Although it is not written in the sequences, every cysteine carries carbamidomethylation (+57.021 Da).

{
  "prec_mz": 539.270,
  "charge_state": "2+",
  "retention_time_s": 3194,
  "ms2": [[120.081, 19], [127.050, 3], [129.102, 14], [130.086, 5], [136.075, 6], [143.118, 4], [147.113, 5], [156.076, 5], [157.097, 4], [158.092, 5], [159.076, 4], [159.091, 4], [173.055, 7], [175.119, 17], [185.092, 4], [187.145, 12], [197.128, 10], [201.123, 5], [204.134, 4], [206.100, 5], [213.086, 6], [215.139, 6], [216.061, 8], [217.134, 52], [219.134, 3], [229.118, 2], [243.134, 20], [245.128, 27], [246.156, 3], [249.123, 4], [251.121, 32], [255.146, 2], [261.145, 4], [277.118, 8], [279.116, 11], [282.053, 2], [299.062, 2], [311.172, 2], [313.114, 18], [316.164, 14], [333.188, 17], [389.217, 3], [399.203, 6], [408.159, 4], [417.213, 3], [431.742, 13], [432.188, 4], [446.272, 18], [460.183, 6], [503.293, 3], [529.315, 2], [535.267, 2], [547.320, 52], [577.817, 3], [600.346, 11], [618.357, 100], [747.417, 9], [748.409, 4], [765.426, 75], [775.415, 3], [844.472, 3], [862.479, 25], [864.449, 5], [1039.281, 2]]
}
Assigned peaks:
ion	m/z
Imm-F	120.081
y1-NH3	158.092
int SA	159.076
y1	175.119
int DP-CO	185.092
int TL-CO	187.145
int TL-H2O	197.128
int LS	201.123
int DP	213.086
int TL	215.139
b2	216.061
int PF-CO	217.134
int PF	245.128
y2	246.156
b3	313.114
y3-NH3	316.164
y3	333.188
int PFAT	417.213
y8^2	431.742
a4	432.188
y4	446.272
b4	460.183
y5-H2O	529.315
y5	547.320
y6-H2O	600.346
y6	618.357
y7-H2O	747.417
y7	765.426
y8-H2O	844.472
y8	862.479
Proposed peptide: (carb)-GDPFATLSAR
Certainty: 0.99
PTMs: carbamylation on the N-terminus
Chemical formula: C46H72N14O16
Calculated monoisotopic mass: 1076.5251 Da
Intensity explained: 74%
Bonds covered: 8 of 9
Measured neutral mass: 1076.525 Da
Order not fixed by the main ion series: G1-D2

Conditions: The material is from Homo sapiens. Sample details: clinical group: histologically normal; time: adult; material: monocytes; extract: basic reversed-phase peptide fractionation; method: basic reversed-phase fractionation, LTQ Orbitrap Elite; fraction: 11. Digestion enzyme: trypsin. Fragmentation = HCD.